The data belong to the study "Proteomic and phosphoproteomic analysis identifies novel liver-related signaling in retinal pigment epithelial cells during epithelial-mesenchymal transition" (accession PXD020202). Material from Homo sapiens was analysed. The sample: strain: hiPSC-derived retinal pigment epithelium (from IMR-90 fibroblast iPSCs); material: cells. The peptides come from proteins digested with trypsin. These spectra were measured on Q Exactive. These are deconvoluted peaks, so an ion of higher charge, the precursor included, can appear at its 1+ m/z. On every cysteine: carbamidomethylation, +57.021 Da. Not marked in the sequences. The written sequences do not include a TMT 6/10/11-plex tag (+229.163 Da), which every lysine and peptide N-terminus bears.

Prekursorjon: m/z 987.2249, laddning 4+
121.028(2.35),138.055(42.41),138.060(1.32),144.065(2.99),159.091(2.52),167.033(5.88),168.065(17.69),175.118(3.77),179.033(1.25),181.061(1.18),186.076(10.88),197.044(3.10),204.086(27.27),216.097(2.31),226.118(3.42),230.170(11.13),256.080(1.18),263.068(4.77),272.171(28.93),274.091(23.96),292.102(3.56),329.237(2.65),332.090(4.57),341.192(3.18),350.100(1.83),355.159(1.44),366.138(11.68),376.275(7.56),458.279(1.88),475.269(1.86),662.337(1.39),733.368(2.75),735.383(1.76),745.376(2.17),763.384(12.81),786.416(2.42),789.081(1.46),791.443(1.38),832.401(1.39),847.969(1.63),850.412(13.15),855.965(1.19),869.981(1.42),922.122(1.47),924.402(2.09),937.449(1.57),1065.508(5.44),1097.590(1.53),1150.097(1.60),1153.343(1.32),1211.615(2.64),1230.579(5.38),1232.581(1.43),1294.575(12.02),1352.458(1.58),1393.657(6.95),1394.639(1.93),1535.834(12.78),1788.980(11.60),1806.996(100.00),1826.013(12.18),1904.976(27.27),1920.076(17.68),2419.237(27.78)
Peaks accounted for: 175.118 is y1, 272.171 is y2, 1904.976 is y14, 735.383 is y16(3+), 329.237 is b1, 458.279 is b2, 662.337 is b4, 763.384 is b5, 850.412 is b6, 937.449 is b7, 1065.508 is b8, 1294.575 is b10, 341.192 is y3-98, 791.443 is y12-98(2+), 1806.996 is y14-98, 1920.076 is y15-98, 745.376 is b5-18, 786.416 is b6-64, 832.401 is b6-18, 1230.579 is b10-64, 216.097 is internal SQ, 226.118 is internal PQ, 263.068 is internal DM(ox), 332.090 is internal DM(ox)S-18, 350.100 is internal DM(ox)S, 355.159 is internal PQE, 159.091 is immonium W, 230.170 is tag ion
Call: VEM(ox)GTSSQNDVDM(ox)SWIPQETLNQINKAS(ph)PR, 95%
Mods: oxidation on M3, oxidation on M13 and phosphorylation on S28; Theoretical neutral mass: 3944.8691 Da; Explained intensity: 52%; Cleavages seen: 12 of 29; Protein match: Translocon-associated protein subunit alpha (SSR1, P43307); Location: 241-270; Precursor neutral mass: 3944.870 Da; Order not fixed by the main ion series: M3-G4, N9-D10, V11-S14, W15-I16, P17-S28